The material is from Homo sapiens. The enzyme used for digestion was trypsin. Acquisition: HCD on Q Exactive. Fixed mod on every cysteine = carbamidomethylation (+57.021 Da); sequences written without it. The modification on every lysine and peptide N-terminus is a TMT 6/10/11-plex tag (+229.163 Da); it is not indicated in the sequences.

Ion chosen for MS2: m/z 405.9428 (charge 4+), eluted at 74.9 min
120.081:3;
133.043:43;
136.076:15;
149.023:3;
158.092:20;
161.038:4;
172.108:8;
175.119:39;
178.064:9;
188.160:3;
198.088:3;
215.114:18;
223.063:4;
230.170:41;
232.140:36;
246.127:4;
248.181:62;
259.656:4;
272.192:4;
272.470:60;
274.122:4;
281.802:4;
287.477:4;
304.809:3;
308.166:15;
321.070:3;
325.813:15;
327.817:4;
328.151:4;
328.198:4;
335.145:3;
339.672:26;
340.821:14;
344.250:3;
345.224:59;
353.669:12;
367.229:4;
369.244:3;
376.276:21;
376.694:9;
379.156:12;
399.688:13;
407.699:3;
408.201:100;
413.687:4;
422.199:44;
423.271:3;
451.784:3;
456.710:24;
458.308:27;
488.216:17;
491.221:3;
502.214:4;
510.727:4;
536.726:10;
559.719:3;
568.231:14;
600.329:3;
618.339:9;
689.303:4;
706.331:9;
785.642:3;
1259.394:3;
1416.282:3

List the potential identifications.
RCCHCCLLGR
Estimated probability: 99%

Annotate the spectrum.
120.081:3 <?>;
133.043:43 <Imm-C(cam)>;
136.076:15 <?>;
149.023:3 <?>;
158.092:20 <y1-NH3>;
161.038:4 <?>;
172.108:8 <?>;
175.119:39 <y1>;
178.064:9 <?>;
188.160:3 <?>;
198.088:3 <?>;
215.114:18 <y2-NH3>;
223.063:4 <?>;
230.170:41 <intact tag>;
232.140:36 <y2>;
246.127:4 <?>;
248.181:62 <?>;
259.656:4 <?>;
272.192:4 <?>;
272.470:60 <?>;
274.122:4 <?>;
281.802:4 <b4^3>;
287.477:4 <?>;
304.809:3 <?>;
308.166:15 <?>;
321.070:3 <?>;
325.813:15 <?>;
327.817:4 <?>;
328.151:4 <?>;
328.198:4 <y3-NH3>;
335.145:3 <b5^3>;
339.672:26 <?>;
340.821:14 <?>;
344.250:3 <?>;
345.224:59 <y3>;
353.669:12 <b3^2>;
367.229:4 <?>;
369.244:3 <?>;
376.276:21 <?>;
376.694:9 <?>;
379.156:12 <?>;
399.688:13 <?>;
407.699:3 <?>;
408.201:100 <?>;
413.687:4 <b4-NH3^2>;
422.199:44 <b4^2>;
423.271:3 <?>;
451.784:3 <?>;
456.710:24 <?>;
458.308:27 <y4>;
488.216:17 <?>;
491.221:3 <?>;
502.214:4 <b5^2>;
510.727:4 <?>;
536.726:10 <?>;
559.719:3 <?>;
568.231:14 <?>;
600.329:3 <?>;
618.339:9 <y5>;
689.303:4 <b3-NH3>;
706.331:9 <b3>;
785.642:3 <?>;
1259.394:3 <?>;
1416.282:3 <?>

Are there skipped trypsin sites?
1 (after R1).

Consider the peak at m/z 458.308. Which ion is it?
At m/z 458.308 the ion is y4, which denotes the last 4 residues (LLGR), charge 1+.